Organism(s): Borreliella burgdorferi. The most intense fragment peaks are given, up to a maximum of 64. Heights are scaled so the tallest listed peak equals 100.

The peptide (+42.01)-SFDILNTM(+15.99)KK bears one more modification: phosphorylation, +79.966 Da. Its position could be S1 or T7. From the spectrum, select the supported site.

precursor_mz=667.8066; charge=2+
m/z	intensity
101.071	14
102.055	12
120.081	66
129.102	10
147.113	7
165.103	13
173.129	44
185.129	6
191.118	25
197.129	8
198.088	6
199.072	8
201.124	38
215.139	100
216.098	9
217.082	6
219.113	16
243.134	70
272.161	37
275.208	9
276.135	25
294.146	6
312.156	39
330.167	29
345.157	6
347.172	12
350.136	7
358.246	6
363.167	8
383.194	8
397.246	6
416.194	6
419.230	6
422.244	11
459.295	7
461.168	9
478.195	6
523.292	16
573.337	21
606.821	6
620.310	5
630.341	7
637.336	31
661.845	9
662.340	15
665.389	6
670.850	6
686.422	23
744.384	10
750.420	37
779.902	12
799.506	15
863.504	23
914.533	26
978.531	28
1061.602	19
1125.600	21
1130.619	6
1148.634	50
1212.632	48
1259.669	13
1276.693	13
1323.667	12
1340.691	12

Localized to S1: (+42.01)-S(+79.97)FDILNTM(+15.99)KK. Checked against y5 at 637.336, y6 at 750.420 and y8 at 978.531: S1 fits, no fit for T7.

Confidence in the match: very strong, 99%
What each peak is: F immonium (120.081), y1-H2O (129.102), y1 (147.113), y2 (275.208), y3-CH4SO (358.246), y3 (422.244), y4-CH4SO (459.295), y4 (523.292), y5-CH4SO (573.337), y5-NH3 (620.310), y5 (637.336), y6-CH4SO (686.422), y6 (750.420), y7-CH4SO (799.506), y7 (863.504), y8-CH4SO (914.533), y8 (978.531), y9-CH4SO (1061.602), y9 (1125.600)